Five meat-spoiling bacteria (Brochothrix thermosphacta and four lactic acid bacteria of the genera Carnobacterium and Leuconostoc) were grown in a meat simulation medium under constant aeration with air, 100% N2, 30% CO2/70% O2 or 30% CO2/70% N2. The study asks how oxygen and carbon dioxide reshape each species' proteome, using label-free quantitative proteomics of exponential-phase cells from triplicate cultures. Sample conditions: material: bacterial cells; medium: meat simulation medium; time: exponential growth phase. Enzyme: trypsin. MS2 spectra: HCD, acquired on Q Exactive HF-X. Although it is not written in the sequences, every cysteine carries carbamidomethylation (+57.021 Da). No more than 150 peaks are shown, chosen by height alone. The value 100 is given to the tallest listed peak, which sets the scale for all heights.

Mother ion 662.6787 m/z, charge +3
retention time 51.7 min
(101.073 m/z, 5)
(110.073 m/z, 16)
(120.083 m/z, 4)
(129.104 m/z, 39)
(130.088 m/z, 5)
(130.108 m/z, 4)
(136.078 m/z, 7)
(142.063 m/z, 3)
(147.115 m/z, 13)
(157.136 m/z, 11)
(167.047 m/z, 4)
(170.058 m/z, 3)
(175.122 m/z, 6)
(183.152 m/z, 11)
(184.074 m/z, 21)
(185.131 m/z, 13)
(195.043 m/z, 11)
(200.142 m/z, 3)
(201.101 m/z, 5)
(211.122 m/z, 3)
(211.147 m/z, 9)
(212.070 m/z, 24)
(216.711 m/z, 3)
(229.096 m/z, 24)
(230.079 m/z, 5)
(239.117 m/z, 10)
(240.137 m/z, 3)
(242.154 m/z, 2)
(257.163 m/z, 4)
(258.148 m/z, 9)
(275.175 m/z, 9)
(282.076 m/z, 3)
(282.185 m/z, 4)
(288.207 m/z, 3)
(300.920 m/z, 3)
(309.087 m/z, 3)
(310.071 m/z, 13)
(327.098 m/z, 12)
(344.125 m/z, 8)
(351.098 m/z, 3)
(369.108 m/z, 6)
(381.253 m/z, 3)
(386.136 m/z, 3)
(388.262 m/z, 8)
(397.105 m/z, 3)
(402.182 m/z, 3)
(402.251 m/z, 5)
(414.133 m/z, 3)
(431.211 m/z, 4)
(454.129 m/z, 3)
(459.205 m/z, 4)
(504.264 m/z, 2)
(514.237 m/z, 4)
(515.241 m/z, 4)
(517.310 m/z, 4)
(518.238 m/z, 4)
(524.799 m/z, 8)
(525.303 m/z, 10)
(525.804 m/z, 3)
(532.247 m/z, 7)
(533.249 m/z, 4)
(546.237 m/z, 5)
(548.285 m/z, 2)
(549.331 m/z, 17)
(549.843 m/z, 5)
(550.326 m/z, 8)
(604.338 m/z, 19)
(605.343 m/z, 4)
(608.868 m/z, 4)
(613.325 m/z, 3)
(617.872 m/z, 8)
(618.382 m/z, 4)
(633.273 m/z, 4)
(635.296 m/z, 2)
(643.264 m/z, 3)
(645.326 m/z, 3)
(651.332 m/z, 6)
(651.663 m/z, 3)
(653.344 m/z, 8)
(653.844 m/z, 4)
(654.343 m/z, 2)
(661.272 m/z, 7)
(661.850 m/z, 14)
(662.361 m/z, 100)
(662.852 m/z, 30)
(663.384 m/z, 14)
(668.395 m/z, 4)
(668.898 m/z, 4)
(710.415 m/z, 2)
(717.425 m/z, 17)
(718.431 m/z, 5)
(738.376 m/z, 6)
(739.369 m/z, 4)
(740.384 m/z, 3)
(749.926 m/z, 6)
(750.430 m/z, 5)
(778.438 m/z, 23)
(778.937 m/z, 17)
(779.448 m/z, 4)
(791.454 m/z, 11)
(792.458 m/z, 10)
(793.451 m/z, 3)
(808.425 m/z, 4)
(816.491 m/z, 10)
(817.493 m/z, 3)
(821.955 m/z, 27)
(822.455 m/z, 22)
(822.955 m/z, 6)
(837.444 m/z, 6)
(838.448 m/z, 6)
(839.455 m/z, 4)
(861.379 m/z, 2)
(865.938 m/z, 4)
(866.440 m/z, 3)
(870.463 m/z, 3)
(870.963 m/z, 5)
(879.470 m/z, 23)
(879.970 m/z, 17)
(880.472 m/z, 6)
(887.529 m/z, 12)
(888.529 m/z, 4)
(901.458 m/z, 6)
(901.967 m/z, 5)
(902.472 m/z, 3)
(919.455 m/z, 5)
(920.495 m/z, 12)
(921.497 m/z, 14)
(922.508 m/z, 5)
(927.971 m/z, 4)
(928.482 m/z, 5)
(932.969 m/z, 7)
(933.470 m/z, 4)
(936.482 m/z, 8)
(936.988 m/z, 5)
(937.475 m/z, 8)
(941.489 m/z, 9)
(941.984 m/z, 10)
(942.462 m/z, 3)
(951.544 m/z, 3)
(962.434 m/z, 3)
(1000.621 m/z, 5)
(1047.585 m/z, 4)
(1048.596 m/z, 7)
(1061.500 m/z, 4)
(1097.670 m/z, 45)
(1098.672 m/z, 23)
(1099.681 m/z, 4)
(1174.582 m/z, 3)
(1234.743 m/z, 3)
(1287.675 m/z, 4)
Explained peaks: 147.12 (y(1) +K), 275.18 (y(2) +Q), 388.26 (y(3) +L), 517.31 (y(4) +E), 604.34 (y(5) +S), 717.43 (y(6) +I), 816.49 (y(7) +V), 887.53 (y(8) +A), 1000.62 (y(9) +L), 1097.67 (y(10) +P), 1234.74 (y(11) +H), 617.87 (y(11) 2+), 668.40 (y(12) 2+ +T), 749.93 (y(13) 2+ +Y), 778.44 (y(14) 2+ +G), 821.96 (y(15) 2+ +S), 879.47 (y(16) 2+ +D), 229.10 (b(2) +NN), 344.13 (b(3) +D), 129.10 (y(1)-H2O), 130.09 (y(1)-NH3), 257.16 (y(2)-H2O), 258.15 (y(2)-NH3), 608.87 (y(11)-H2O 2+), 870.46 (y(16)-H2O 2+), 870.96 (y(16)-NH3 2+), 927.97 (y(17)-NH3 2+), 212.07 (b(2)-NH3), 327.10 (b(3)-NH3), 414.13 (b(4)-NH3), 201.10 (a(2)), 157.14 (int(LA-CO)), 183.15 (int(PL-CO)), 185.13 (int(LA)), 211.12 (int(TH-CO)), 211.15 (int(PL)), 230.08 (int(ND)), 239.12 (int(TH)), 242.15 (int(LQ)), 282.19 (int(PLA)), 381.25 (int(PLAV)), 402.18 (int(YTH)), 459.21 (int(GYTH)), 101.07 (Q immonium), 110.07 (H immonium), 136.08 (Y immonium), 130.11 (y(1)-H2O iso1), 605.34 (y(5) iso1), 668.90 (y(12) 2+ iso1), 718.43 (y(6) iso1), 750.43 (y(13) 2+ iso1), 778.94 (y(14) 2+ iso1), 817.49 (y(7) iso1), 822.46 (y(15) 2+ iso1), 822.96 (y(15) 2+ iso2), 879.97 (y(16) 2+ iso1), 880.47 (y(16) 2+ iso2), 888.53 (y(8) iso1), 1098.67 (y(10) iso1), 1099.68 (y(10) iso2)
Best hit: NNDSGYTHPLAVISELQK, high
PTMs: none
Formula: C86H136N24O30
Error: +14.5 ppm
Explained intensity: 50%
Backbone bonds with an ion: 16 of 17
Protein match: Acetolactate synthase AlsS (CKN69_12080, A0A5F0MCT4)
Species: Carnobacterium divergens
Order not fixed by the main ion series: none